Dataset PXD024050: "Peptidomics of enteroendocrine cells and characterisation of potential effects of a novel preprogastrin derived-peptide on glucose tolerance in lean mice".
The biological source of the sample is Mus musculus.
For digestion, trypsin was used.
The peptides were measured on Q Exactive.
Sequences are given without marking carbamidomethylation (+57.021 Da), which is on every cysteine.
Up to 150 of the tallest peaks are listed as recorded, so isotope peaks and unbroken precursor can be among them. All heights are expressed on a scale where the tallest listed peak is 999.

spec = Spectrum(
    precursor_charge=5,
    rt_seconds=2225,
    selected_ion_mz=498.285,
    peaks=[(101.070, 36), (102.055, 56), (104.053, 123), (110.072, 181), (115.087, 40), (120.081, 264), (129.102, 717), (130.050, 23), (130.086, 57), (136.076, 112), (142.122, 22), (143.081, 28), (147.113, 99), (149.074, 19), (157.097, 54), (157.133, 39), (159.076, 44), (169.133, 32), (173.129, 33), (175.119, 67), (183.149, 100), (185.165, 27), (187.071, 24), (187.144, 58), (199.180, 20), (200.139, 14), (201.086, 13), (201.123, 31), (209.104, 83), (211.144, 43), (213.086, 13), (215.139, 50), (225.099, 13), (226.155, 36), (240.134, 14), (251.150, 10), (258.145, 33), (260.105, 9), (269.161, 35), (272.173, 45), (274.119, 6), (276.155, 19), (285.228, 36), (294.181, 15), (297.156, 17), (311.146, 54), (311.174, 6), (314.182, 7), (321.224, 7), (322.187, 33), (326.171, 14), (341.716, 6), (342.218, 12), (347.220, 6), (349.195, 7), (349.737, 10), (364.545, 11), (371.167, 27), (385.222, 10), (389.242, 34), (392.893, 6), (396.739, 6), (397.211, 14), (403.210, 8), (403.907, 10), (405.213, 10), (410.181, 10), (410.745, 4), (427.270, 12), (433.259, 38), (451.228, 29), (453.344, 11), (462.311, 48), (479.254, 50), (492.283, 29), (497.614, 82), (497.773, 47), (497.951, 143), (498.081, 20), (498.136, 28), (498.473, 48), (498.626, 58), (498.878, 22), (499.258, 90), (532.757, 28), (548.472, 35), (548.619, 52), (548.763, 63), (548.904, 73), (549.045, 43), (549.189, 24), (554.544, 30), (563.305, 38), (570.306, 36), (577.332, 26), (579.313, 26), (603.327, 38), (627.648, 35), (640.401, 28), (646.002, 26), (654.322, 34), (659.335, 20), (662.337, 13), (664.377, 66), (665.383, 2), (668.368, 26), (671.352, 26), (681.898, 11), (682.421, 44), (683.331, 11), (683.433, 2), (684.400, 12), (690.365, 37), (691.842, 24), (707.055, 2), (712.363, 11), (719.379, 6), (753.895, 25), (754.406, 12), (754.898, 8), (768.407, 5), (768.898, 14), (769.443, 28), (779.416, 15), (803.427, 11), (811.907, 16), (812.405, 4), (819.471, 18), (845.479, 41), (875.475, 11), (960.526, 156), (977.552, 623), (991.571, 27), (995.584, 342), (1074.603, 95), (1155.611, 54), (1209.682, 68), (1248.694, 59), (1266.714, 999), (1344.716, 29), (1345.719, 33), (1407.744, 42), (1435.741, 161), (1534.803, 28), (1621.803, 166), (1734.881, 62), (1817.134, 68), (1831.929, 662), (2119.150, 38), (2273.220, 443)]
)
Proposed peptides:
* AHLGTALKANPFGGASHAKGIVLEK (0.90)
PTMs: none | Chemical formula: C112H183N33O31 | Share of listed intensity explained: 40% | Bond coverage: 12 of 24 | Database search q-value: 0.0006 | From protein: Small ribosomal subunit protein uS12 (Rps23, P62267) | Protein positions: 30-54 | Organism: Mus musculus | Stretches of unproven order: A1-H2, G4-L7, A9-N10, A15-V22
Marked peaks: y1 at 147.11 | y2 at 276.16 | y3 at 389.24 | y12³⁺ at 403.91 | y13 at 1266.71 | b2 at 209.10 | b3 at 322.19 | b7 at 664.38 | b8²⁺ at 396.74 | b10 at 977.55 | b11 at 1074.60 | b14²⁺ at 668.37 | y1-H2O at 129.10 | y1-NH3 at 130.09 | y2-H2O at 258.15 | y6-H2O at 640.40 | y13-H2O at 1248.69 | b10-NH3 at 960.53 | internal KAN at 314.18 | imm E at 102.06 | imm H at 110.07 | imm F at 120.08 | b7 isotope at 665.38